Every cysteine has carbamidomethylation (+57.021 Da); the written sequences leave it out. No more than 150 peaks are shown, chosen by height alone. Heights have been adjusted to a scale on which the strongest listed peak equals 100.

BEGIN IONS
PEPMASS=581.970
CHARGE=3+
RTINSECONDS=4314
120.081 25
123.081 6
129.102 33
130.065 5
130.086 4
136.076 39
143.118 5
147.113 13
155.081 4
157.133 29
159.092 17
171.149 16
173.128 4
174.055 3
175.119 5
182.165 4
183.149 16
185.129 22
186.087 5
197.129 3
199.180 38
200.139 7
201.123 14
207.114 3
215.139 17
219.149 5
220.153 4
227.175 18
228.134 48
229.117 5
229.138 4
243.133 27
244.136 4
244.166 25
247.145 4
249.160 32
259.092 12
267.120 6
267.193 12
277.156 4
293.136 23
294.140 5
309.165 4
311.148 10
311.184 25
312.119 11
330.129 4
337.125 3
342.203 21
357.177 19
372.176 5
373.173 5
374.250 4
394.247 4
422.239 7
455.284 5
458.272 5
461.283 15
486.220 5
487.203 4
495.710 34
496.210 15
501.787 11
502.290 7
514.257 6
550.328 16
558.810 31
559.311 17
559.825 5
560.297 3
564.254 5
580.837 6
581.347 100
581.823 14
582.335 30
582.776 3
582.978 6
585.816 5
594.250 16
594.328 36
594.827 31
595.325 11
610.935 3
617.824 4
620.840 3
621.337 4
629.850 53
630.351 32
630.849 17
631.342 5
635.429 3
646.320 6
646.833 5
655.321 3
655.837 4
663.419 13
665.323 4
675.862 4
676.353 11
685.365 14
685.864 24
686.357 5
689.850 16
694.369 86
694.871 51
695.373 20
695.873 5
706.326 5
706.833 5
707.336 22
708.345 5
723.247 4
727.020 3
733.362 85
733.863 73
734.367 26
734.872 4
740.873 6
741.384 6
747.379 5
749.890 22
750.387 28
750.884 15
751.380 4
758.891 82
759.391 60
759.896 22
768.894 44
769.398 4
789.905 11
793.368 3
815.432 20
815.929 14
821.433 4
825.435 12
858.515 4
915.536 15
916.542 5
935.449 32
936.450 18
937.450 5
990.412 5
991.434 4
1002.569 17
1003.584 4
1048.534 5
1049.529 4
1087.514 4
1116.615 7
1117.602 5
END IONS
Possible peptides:
1. (carb)-ALEEAANSGGLNLSARK - confident
Modified residues: carbamylation on the N-terminus
Chemical formula: C71H122N24O27
Theoretical neutral mass: 1742.8911 Da
Backbone bonds with an ion: 12 of 16
Precursor neutral mass: 1742.888 Da
Residues whose order the peaks leave open: G10-L13, A15-R16
Annotated peaks: 694.369 is y14^2, 758.891 is y15^2, 759.391 is y15^2 13C, 629.850 is y13^2, 694.871 is y14^2 13C, 228.134 is b2, 594.328 is y12^2, 129.102 is y1-H2O, 630.351 is y13^2 13C, 594.827 is y12^2 13C, 558.810 is y11^2, 750.387 is y15-H2O^2 13C, 759.896 is y15^2 13C2, 749.890 is y15-H2O^2, 815.432 is y16^2, 695.373 is y14^2 13C2, 357.177 is b3, 1002.569 is y10, 630.849 is y13^2 13C2, 559.311 is y11^2 13C, 750.884 is y15-H2O^2 13C2, 915.536 is y9, 461.283 is y4, 685.365 is y14-H2O^2, 815.929 is y16^2 13C, 147.113 is y1, 501.787 is y10^2, 595.325 is y12^2 13C2, 312.119 is int. EEA-H2O, 502.290 is y10^2 13C, 200.139 is a2, 1116.615 is y11, 486.220 is b4, 585.816 is y12-NH3^2, 916.542 is y9 13C, 695.873 is y14^2 13C3, 372.176 is int. LEE, 458.272 is y9^2, 858.515 is y8, 751.380 is y15-H2O^2 13C3, 130.086 is y1-NH3, 330.129 is int. EEA, 621.337 is y13-NH3^2, 374.250 is y3, 229.138 is b2 13C, 620.840 is y13-H2O^2

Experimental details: organism=Homo sapiens. Sample conditions: strain: U2OS; extract: His10-SUMO-2 conjugate purification (denaturing). Protease used: trypsin. The fragments were produced by HCD.